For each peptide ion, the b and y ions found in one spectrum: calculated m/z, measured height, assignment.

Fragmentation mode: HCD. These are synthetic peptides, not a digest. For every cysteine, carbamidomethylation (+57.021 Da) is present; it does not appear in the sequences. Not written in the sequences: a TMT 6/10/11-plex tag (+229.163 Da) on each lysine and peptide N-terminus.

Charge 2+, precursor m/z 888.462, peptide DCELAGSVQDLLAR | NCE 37
175.1190	52	y1
246.1561	10	y2
345.1971	40	b1
359.2401	9	y3
472.3242	100	y4
505.2278	16	b2
587.3511	8	y5
634.2704	57	b3
715.4097	5	y6
747.3544	42	b4
814.4781	5	y7
818.3916	34	b5
875.4130	20	b6
901.5101	6	y8
958.5316	21	y9
962.4451	28	b7
1029.5687	23	y10
1061.5134	12	b8
1142.6528	18	y11
1189.5720	5	b9
1271.6954	7	y12
1304.5990	28	b10
1417.6831	5	b11
1431.7261	21	y13
1530.7671	3	b12
1601.8042	6	b13

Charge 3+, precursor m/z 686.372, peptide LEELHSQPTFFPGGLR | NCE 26
175.1190	4	y1
343.2543	2	b1
402.2459	1	y4
426.2448	43	b5^2
469.7609	39	b6^2
472.2969	3	b2
496.2716	25	y9^2
499.2987	20	y5
533.7902	92	b7^2
560.3009	2	y10^2
582.3165	4	b8^2
601.3395	24	b3
603.8170	1	y11^2
632.8404	7	b9^2
646.3671	13	y6
672.3464	7	y12^2
706.3746	6	b10^2
714.4235	33	b4
728.8884	14	y13^2
779.9088	10	b11^2
793.4355	13	y7
851.4824	14	b5
885.4567	2	b14^2
894.4832	9	y8
938.5145	8	b6
941.9987	2	b15^2
991.5359	100	y9
1066.5730	8	b7
1119.5946	8	y10
1206.6266	14	y11

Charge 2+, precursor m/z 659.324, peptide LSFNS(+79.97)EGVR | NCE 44
175.1190	100	y1
274.1874	3	y2
331.2088	48	y3
343.2543	43	b1
430.2863	36	b2
460.2514	9	y4
577.3547	19	b3
691.3976	17	b4

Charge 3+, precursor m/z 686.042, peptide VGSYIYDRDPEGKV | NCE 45
118.0863	2	y1
329.2386	56	b1
379.7341	6	y5^2
386.2601	27	b2
473.2921	74	b3
475.3441	11	y2
515.2982	23	y7^2
532.3656	64	y3
572.8116	2	y8^2
592.3191	11	b8^2
636.3555	100	b4
649.8326	31	b9^2
661.4082	24	y4
710.8853	2	y10^2
749.4395	45	b5
758.4610	84	y5
762.8802	2	b11^2
792.4170	2	y11^2
864.4437	6	y13^2
873.4879	14	y6
912.5028	7	b6
1027.5298	18	b7
1298.6578	2	b9
1307.6793	2	y9

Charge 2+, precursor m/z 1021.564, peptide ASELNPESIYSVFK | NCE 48
301.2073	47	b1
376.2757	28	y1
388.2393	47	b2
517.2819	100	b3
523.3442	24	y2
622.4125	7	y3
630.3660	29	b4
709.4446	6	y4
744.4089	37	b5
841.4617	2	b6
872.5079	5	y5
970.5043	4	b7
1057.5364	3	b8

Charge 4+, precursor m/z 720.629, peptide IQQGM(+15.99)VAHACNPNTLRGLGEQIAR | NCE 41
175.1190	100	y1
246.1561	8	y2
343.2543	27	b1
359.2401	4	y3
471.3128	37	b2
487.2987	18	y4
555.8000	6	b8^2
556.8304	4	y10^2
591.3185	4	b9^2
599.3714	18	b3
607.3542	4	y11^2
616.3413	2	y5
636.3270	12	y17^3
656.3929	71	b4
664.3757	4	y12^2
671.3339	2	b10^2
673.3628	14	y6
712.9020	33	y13^2
728.3553	4	b11^2
769.9235	16	y14^2
786.4468	6	y7
803.4283	29	b5
843.4683	29	y8
849.9388	43	y15^2
885.4574	69	y16^2
902.4967	8	b6
953.9869	31	y17^2
973.5338	10	b7
989.5054	16	y18^2
1039.0397	4	y19^2